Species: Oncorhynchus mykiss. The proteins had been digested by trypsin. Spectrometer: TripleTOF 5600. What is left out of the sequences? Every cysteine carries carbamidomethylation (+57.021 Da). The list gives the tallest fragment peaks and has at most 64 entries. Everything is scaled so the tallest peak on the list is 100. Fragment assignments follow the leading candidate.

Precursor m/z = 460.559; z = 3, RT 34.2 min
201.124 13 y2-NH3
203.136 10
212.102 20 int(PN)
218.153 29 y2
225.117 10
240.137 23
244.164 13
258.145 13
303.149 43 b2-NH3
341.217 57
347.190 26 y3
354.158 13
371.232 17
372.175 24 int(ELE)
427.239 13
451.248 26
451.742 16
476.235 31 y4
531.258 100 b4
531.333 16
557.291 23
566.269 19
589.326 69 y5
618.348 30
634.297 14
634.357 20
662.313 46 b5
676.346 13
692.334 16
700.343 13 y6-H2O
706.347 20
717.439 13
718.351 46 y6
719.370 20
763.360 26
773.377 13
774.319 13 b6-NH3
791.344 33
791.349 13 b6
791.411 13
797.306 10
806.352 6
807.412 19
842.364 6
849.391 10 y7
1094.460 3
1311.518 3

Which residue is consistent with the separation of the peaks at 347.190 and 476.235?
Subtraction gives 129.045, which matches the residue mass of glutamate (E) (129.043).

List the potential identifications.
YRPNMELEEAK (99%)

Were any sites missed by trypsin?
Missed sites: 0.